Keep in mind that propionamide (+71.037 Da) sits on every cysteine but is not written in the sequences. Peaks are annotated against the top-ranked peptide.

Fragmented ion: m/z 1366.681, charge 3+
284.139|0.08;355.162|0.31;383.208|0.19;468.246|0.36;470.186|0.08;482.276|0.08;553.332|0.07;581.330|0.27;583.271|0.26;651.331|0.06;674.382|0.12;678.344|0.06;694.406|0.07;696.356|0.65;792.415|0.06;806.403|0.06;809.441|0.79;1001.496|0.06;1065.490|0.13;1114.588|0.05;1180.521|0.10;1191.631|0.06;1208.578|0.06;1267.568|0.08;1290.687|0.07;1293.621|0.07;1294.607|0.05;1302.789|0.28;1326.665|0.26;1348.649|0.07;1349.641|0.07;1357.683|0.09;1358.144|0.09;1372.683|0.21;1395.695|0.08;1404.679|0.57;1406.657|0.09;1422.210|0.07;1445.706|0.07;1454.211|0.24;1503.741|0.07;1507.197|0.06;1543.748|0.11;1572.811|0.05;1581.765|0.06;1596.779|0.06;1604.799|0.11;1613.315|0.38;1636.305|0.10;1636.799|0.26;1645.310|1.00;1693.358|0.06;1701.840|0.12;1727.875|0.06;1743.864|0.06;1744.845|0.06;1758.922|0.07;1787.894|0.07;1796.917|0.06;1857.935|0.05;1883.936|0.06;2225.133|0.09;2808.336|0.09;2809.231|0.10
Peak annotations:
| m/z | ion |
|---|---|
| 1645.310 | y29 2+ |
| 809.441 | b7 |
| 696.356 | b6 |
| 1404.679 | y25 2+ |
| 1613.315 | y29-CH4SO 2+ |
| 468.246 | int(PQEL) |
| 355.162 | int(PQE) |
| 581.330 | int(PQELL) |
| 583.271 | b5 |
| 1636.799 | y29-NH3 2+ |
| 1454.211 | y26 2+ |
| 1372.683 | y25-CH4SO 2+ |
| 383.208 | int(PWV) |
| 1065.490 | y9 |
| 674.382 | y6 |
| 1701.840 | y30 2+ |
| 1543.748 | y13 |
| 1180.521 | y10 |
| 1636.305 | y29-H2O 2+ |
| 2808.336 | y25 |
| 2225.133 | b20-NH3 |
| 1406.657 | y12 |
| 1395.695 | y25-H2O 2+ |
| 284.139 | int(PW) |
| 470.186 | int(DPQE) |
| 482.276 | int(PWVV) |
| 1445.706 | y26-NH3 2+ |
| 1293.621 | y11 |
| 1422.210 | y26-CH4SO 2+ |
| 1290.687 | b11 |
| 1503.741 | y27 2+ |
| 1001.496 | y9-CH4SO |
| 1727.875 | y15 |
| 792.415 | b7-NH3 |
| 1596.779 | y28 2+ |
| 678.344 | b6-H2O |
| 1191.631 | b10 |
| 1693.358 | y30-NH3 2+ |
| 1572.811 | b28-H2O 2+ |
Match: LDPQELLPWVVPNNQGIAQEEALHLIDEM(+15.99)DLNGDKK
Estimated confidence: strong
PTMs: oxidation on M29
Formula: C180H285N47O60S
Theoretical neutral mass: 4097.0416 Da
Backbone bonds with an ion: 14 of 35
Species: Homo sapiens
Measured neutral mass: 4097.021 Da

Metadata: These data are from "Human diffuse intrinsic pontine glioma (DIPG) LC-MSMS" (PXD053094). The specimen is from Homo sapiens. Recorded for this sample: material: anti-Flag immunoprecipitate from whole-cell lysate; extract: Flag affinity pull-down, SDS-PAGE gel bands. The peptides come from proteins digested with trypsin. Acquisition: HCD on Q Exactive HF.